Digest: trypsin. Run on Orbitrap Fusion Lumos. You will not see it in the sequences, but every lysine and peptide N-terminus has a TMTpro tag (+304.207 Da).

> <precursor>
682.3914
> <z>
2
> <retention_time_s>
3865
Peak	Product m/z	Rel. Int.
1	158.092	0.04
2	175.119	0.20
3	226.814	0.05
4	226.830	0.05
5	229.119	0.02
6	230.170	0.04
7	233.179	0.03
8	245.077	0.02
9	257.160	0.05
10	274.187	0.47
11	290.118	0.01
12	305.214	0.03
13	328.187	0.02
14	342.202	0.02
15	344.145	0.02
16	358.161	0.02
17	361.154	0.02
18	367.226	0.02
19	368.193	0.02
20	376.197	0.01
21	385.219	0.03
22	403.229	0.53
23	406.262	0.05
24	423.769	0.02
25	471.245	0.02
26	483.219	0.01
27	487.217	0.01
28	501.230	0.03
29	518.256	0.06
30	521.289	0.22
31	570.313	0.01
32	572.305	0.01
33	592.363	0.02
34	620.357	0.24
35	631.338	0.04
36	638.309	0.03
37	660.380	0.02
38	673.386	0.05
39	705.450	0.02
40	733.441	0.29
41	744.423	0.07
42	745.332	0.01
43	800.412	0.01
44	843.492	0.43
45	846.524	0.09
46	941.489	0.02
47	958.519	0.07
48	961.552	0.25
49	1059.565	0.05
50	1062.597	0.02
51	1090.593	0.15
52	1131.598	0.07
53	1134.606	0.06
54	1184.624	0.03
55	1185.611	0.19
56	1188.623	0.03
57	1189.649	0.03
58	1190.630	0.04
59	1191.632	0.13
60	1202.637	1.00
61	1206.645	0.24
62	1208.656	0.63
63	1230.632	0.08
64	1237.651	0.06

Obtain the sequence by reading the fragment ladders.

Precursor m/z 682.3914 at 2+ works out to 1362.768 Da neutral mass.

The y ladder begins at 19.018 (water plus a proton) and is read from the C-terminus:
y1 175.119: +156.101 = R
y2 274.187: +99.068 = V
y3 403.229: +129.042 = E
y4 518.256: +115.027 = D
y5 631.338: +113.082 = L/I
y6 744.423: +113.085 = L/I
y7 843.492: +99.069 = V
y8 958.519: +115.027 = D
Gap from the last y ion to MH+: 405.26 = T with the terminal +304.21

b ions: N-terminus first, starting mass one proton (1.007):
b1 406.262: +405.255 = T with the terminal +304.21
b2 521.289: +115.027 = D
b3 620.357: +99.068 = V
b4 733.441: +113.084 = L/I
b5 846.524: +113.083 = L/I
b6 961.552: +115.028 = D
b7 1090.593: +129.041 = E
From the final b ion to the whole peptide (MH+ minus water): 255.17 = a gap that may be R + V (this step gives no order)

With a calculated mass of 1362.768 Da, TDVLIDEVR is the matched peptide. The masses do not tell L from I, so that choice is not read from the ladders.

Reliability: 99%
Peaks accounted for: 175.119 = y1 | 274.187 = y2 | 403.229 = y3 | 518.256 = y4 | 631.338 = y5 | 744.423 = y6 | 843.492 = y7 | 958.519 = y8 | 406.262 = b1 | 521.289 = b2 | 620.357 = b3 | 733.441 = b4 | 846.524 = b5 | 961.552 = b6 | 1090.593 = b7 | 158.092 = y1-17 | 257.160 = y2-17 | 385.219 = y3-18 | 501.230 = y4-17 | 941.489 = y8-17 | 471.245 = y8-17^2+ | 592.363 = a3 | 705.450 = a4 | 1062.597 = a7 | 673.386 = prec-18^2+ | 229.119 = int ID | 245.077 = int DE | 328.187 = int DVL | 342.202 = int LID | 344.145 = int DEV | 358.161 = int IDE | 305.214 = cleaved tag